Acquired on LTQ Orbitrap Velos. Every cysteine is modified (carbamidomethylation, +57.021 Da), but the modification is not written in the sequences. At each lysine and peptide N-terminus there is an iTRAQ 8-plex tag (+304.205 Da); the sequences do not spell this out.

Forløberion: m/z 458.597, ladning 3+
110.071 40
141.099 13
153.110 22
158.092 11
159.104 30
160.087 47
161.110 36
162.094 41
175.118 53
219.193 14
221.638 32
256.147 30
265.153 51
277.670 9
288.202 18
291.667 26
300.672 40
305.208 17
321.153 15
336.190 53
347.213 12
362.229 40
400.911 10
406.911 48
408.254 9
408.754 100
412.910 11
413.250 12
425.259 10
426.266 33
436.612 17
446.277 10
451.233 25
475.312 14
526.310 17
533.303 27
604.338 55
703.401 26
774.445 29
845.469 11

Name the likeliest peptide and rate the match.
HSAAVASGITR
Probability correct: 99%
Runners-up: nothing close

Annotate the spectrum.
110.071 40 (immonium H)
141.099 13 (unknown)
153.110 22 (unknown)
158.092 11 (y1-NH3)
159.104 30 (unknown)
160.087 47 (unknown)
161.110 36 (unknown)
162.094 41 (unknown)
175.118 53 (y1)
219.193 14 (unknown)
221.638 32 (b1^2)
256.147 30 (b2-H2O^2)
265.153 51 (b2^2)
277.670 9 (unknown)
288.202 18 (unknown)
291.667 26 (b3-H2O^2)
300.672 40 (b3^2)
305.208 17 (cleaved tag)
321.153 15 (unknown)
336.190 53 (b4^2)
347.213 12 (unknown)
362.229 40 (unknown)
400.911 10 (unknown)
406.911 48 (unknown)
408.254 9 (unknown)
408.754 100 (unknown)
412.910 11 (unknown)
413.250 12 (unknown)
425.259 10 (unknown)
426.266 33 (unknown)
436.612 17 (unknown)
446.277 10 (y4)
451.233 25 (unknown)
475.312 14 (unknown)
526.310 17 (unknown)
533.303 27 (y5)
604.338 55 (y6)
703.401 26 (y7)
774.445 29 (y8)
845.469 11 (y9)

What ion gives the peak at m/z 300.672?
The peak at m/z 300.672 is assigned to b3^2, which represents the first 3 residues (HSA), charge 2+.

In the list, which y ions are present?
y1, y4, y5, y6, y7, y8 and y9.

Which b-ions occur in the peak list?
b1, b2, b3 and b4.